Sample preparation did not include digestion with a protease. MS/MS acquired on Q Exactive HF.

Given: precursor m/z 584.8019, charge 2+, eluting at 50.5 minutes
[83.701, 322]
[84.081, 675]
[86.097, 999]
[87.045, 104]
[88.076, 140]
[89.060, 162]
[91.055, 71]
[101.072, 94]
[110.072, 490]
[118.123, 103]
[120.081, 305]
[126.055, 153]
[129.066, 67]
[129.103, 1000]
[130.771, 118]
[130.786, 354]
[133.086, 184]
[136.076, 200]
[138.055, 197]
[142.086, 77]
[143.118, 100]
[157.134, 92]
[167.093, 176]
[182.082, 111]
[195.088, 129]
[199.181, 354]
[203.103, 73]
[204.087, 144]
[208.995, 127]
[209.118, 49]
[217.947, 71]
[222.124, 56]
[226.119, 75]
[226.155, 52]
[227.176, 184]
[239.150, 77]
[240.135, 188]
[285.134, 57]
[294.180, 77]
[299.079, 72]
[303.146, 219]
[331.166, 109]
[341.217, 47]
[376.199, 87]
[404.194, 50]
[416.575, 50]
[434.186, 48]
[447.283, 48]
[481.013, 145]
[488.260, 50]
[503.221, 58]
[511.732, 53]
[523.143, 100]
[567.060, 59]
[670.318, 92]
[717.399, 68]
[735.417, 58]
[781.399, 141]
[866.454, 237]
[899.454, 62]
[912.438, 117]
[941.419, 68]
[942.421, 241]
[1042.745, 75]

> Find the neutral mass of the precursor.
A neutral mass of 1167.589 Da follows from (m/z − 1.00728) × 2.

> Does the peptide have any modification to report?
The answer is no.

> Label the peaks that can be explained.
84.081 -> Imm-K-NH3, 86.097 -> Imm-L/I, 101.072 -> Imm-Q, 110.072 -> Imm-H, 120.081 -> Imm-F, 239.150 -> b2-H2O, 240.135 -> b2-NH3, 285.134 -> y2-H2O, 303.146 -> y2, 434.186 -> y3, 670.318 -> y5, 717.399 -> b6-H2O, 735.417 -> b6, 866.454 -> b7, 912.438 -> y7

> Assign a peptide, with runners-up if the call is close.
KQLEHVMHF
How sure: 99%

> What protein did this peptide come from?
Transcription intermediary factor 1-alpha (TRIM24, O15164), residues 354 to 362.